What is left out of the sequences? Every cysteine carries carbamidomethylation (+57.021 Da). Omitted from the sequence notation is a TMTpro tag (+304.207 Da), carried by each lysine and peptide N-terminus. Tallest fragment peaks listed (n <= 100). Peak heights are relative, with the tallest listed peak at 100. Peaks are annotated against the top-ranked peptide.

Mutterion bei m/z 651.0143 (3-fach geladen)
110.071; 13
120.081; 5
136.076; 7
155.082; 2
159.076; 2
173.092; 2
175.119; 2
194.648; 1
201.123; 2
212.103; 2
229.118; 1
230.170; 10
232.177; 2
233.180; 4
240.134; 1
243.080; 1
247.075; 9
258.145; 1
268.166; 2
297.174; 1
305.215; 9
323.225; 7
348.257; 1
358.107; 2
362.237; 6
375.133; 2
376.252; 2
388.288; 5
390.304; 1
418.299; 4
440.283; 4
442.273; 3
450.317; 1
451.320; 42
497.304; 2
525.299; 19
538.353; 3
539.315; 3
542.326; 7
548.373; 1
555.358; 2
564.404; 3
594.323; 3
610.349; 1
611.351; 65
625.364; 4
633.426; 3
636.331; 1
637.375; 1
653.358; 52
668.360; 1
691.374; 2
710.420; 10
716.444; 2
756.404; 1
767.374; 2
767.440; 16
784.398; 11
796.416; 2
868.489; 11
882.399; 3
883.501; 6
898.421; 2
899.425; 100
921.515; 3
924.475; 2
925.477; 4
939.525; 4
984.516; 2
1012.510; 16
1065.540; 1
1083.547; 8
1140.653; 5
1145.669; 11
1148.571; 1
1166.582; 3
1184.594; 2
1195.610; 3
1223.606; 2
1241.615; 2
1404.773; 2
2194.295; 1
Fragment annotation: 136.076 (immonium Y), 155.082 (AT-H2O internal), 159.076 (TG internal), 173.092 (AT internal), 201.123 (DL-CO internal), 229.118 (DL internal), 240.134 (TGV-H2O internal), 247.075 (MD internal), 258.145 (TGV internal), 305.215 (tag ion), 362.237 (b1), 375.133 (QMD internal), 451.320 (y1), 497.304 (a2), 525.299 (b2), 594.323 (y2-NH3), 611.351 (y2), 625.364 (a3), 636.331 (b3-NH3), 653.358 (b3), 710.420 (y3), 756.404 (a4), 767.374 (b4-NH3), 767.440 (y4), 784.398 (b4), 868.489 (y5), 882.399 (b5-NH3), 899.425 (b5), 921.515 (y6-H2O), 939.525 (y6), 984.516 (a6), 1012.510 (b6), 1065.540 (b7-H2O), 1083.547 (b7), 1166.582 (b8-H2O), 1184.594 (b8), 1223.606 (b9-H2O), 1241.615 (b9)
Sequences that fit: {"GYQMDLATGVCK": "99%"}
Modified residues: only the fixed ones; Chemical formula: C72[13C]14H141N17[15N]4O25S2; Theoretical neutral mass: 1950.0200 Da; Backbone bonds with an ion: 11 of 11; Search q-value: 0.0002; Neutral mass: 1950.021 Da; Stretches of unproven order: none

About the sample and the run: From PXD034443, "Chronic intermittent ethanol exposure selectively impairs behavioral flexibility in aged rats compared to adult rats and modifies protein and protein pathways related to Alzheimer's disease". Derived from Rattus norvegicus. Sample details: material: hippocampus; time: young adult (8 weeks old at start); tmt mix: ethanol gavage and water gavage rats; fraction: 6. The peptides come from proteins digested with trypsin. The mass spectrometer was Q Exactive HF.